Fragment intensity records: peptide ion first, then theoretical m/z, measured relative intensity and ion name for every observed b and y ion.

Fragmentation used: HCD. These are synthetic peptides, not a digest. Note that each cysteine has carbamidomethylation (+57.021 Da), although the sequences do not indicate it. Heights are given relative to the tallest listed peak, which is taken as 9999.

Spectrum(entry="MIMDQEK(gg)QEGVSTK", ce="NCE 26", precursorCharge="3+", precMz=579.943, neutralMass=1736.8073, mzs=np.array([147.113, 245.132, 248.160, 335.193, 376.172, 434.261, 491.199, 491.282, 495.764, 560.286, 620.325, 624.315, 681.828, 747.349, 803.891, 990.521, 1119.564, 1362.650]), intensities=np.array([500, 2300, 300, 1200, 100, 100, 200, 1200, 200, 200, 1100, 500, 1600, 9999, 2600, 500, 500, 200]), assignment=["y1", "b2", "y2", "y3", "b3", "y4", "b4", "y5", "y8^2", "y9^2", "y6", "y10^2", "y11^2", "y12^2", "y13^2", "y8", "y9", "y11"])

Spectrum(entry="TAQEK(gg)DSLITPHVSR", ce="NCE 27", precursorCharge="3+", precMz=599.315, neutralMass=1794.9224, mzs=np.array([173.092, 175.119, 249.643, 262.151, 298.169, 301.151, 348.693, 361.219, 430.193, 494.241, 498.278, 505.293, 562.807, 595.331, 601.307, 672.331, 683.875, 696.379, 748.397, 787.358, 809.463, 812.426, 847.945, 874.390, 922.547, 987.474, 1009.579, 1100.558, 1124.606]), intensities=np.array([1700, 600, 1400, 700, 4499, 800, 1800, 700, 500, 400, 1200, 500, 900, 9999, 400, 500, 1600, 5898, 1600, 500, 2300, 1100, 200, 500, 400, 2099, 600, 600, 600]), assignment=["b2", "y1", "y4^2", "y2", "y5^2", "b3", "y6^2", "y3", "b4", "b8^2", "y4", "y9^2", "y10^2", "y5", "b10^2", "b5", "y11^2", "y6", "y12^2", "b6", "y7", "y13^2", "y14^2", "b7", "y8", "b8", "y9", "b9", "y10"])

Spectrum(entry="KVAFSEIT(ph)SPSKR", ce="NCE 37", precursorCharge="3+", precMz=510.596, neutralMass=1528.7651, mzs=np.array([175.119, 228.171, 244.153, 287.669, 299.208, 303.214, 390.246, 446.276, 487.299, 533.308, 574.331, 662.351]), intensities=np.array([3424, 548, 1644, 548, 411, 411, 1644, 411, 9999, 685, 2876, 2739]), assignment=["y1", "b2", "y4^2", "y5^2", "b3", "y2", "y3", "b4", "y4", "b5", "y5", "b6"])

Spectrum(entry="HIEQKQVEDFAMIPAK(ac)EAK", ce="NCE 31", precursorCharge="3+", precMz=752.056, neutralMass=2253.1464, mzs=np.array([147.113, 218.150, 251.150, 343.198, 347.193, 380.193, 432.240, 496.762, 508.251, 517.298, 554.275, 588.335, 636.346, 663.328, 685.388, 728.848, 764.405, 798.472, 863.473, 929.512, 1000.550, 1107.543, 1147.618, 1262.645, 1325.648, 1391.688]), intensities=np.array([1000, 300, 1600, 1200, 200, 200, 300, 800, 1200, 700, 900, 800, 300, 1999, 9999, 300, 400, 1999, 300, 1800, 1500, 200, 800, 700, 300, 400]), assignment=["y1", "y2", "b2", "y6^2", "y3", "b3", "b7^2", "b8^2", "b4", "y4", "b9^2", "y5", "b5", "b11^2", "y6", "b12^2", "b6", "y7", "b7", "y8", "y9", "b9", "y10", "y11", "b11", "y12"])

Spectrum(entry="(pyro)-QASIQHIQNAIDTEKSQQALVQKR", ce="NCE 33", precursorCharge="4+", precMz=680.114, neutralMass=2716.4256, mzs=np.array([175.119, 183.076, 265.674, 270.108, 303.214, 322.216, 357.735, 383.193, 431.272, 445.230, 502.251, 510.946, 511.251, 529.309, 530.341, 537.770, 548.641, 593.357, 643.425, 648.310, 657.878, 692.343, 708.402, 714.462, 736.401, 761.394, 765.915, 822.457, 842.521, 857.976, 889.453, 914.997, 970.579, 979.027, 1003.496, 1057.611, 1074.533, 1185.706, 1187.617]), intensities=np.array([1800, 300, 300, 400, 600, 300, 200, 1300, 2600, 600, 1800, 200, 400, 400, 3200, 3501, 300, 2099, 2700, 2300, 900, 300, 3401, 2600, 400, 2900, 9999, 3601, 1500, 1000, 2500, 900, 1200, 300, 3100, 2700, 3100, 400, 300]), assignment=["y1", "b2", "y4^2", "b3", "y2", "y5^2", "y6^2", "b4", "y3", "b8^2", "b9^2", "y13^3", "b5", "y9^2", "y4", "b10^2", "y14^3", "y10^2", "y5", "b6", "y11^2", "b19^3", "y12^2", "y6", "y19^3", "b7", "y13^2", "y14^2", "y7", "y15^2", "b8", "y16^2", "y8", "y17^2", "b9", "y9", "b10", "y10", "b11"])

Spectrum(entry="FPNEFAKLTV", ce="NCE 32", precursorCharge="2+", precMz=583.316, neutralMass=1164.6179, mzs=np.array([118.086, 219.134, 245.128, 332.218, 359.171, 417.711, 460.313, 474.253, 488.214, 509.782, 524.777, 531.350, 635.282, 678.419, 706.320, 807.461, 834.414, 921.504, 947.499, 1018.557, 1048.546]), intensities=np.array([1899, 8798, 3100, 500, 900, 100, 2700, 600, 3601, 9999, 1000, 2500, 1100, 2099, 2300, 1800, 1899, 3300, 1500, 800, 300]), assignment=["y1", "y2", "b2", "y3", "b3", "b7^2", "y4", "b8^2", "b4", "y9^2", "b9^2", "y5", "b5", "y6", "b6", "y7", "b7", "y8", "b8", "y9", "b9"])

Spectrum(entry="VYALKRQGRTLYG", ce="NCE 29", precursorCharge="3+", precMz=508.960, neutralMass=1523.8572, mzs=np.array([239.103, 263.139, 334.176, 475.762, 539.809, 596.352, 631.870, 713.402]), intensities=np.array([100, 700, 200, 200, 500, 1100, 9999, 6298]), assignment=["y2", "b2", "b3", "y8^2", "y9^2", "y10^2", "y11^2", "y12^2"])

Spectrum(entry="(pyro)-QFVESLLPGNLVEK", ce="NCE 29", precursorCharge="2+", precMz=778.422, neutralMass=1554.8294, mzs=np.array([147.113, 276.155, 358.176, 375.224, 378.716, 487.219, 488.308, 574.251, 602.351, 659.372, 687.335, 756.425, 800.419, 869.509, 982.593, 1069.625, 1198.668]), intensities=np.array([100, 200, 3100, 300, 100, 1999, 100, 1300, 100, 400, 400, 9999, 200, 2700, 700, 800, 200]), assignment=["y1", "y2", "b3", "y3", "y7^2", "b4", "y4", "b5", "y5", "y6", "b6", "y7", "b7", "y8", "y9", "y10", "y11"])

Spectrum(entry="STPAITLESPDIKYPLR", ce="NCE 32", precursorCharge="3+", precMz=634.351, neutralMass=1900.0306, mzs=np.array([175.119, 189.087, 286.140, 338.711, 357.177, 385.256, 395.253, 452.766, 470.261, 501.293, 544.809, 548.319, 609.330, 665.872, 676.414, 684.393, 716.396, 772.938, 789.498, 808.456, 856.983, 904.525, 1001.578, 1088.610, 1217.652, 1330.737, 1431.784]), intensities=np.array([1300, 2300, 200, 900, 900, 3200, 2099, 400, 200, 3798, 4599, 5200, 2600, 3501, 2500, 100, 9999, 5200, 1899, 3601, 2500, 700, 4699, 3501, 2900, 900, 1000]), assignment=["y1", "b2", "b3", "y5^2", "b4", "y3", "y6^2", "y7^2", "b5", "y8^2", "y9^2", "y4", "y10^2", "y11^2", "y5", "b7", "y12^2", "y13^2", "y6", "y14^2", "y15^2", "y7", "y8", "y9", "y10", "y11", "y12"])

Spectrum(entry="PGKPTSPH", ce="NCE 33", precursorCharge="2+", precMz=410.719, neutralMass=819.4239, mzs=np.array([155.081, 156.077, 253.130, 269.635, 283.176, 333.682, 340.162, 441.209, 538.262, 666.357, 723.378]), intensities=np.array([1400, 9999, 8398, 600, 2199, 600, 2099, 1400, 8798, 400, 1899]), assignment=["b2", "y1", "y2", "y5^2", "b3", "y6^2", "y3", "y4", "y5", "y6", "y7"])

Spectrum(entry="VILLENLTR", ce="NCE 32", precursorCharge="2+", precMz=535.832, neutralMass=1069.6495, mzs=np.array([175.119, 213.160, 276.167, 326.244, 373.214, 389.251, 429.756, 503.294, 632.336, 745.420, 858.504, 971.588]), intensities=np.array([500, 5200, 400, 1300, 100, 200, 300, 1500, 3798, 4899, 9999, 500]), assignment=["y1", "b2", "y2", "b3", "y6^2", "y3", "y7^2", "y4", "y5", "y6", "y7", "y8"])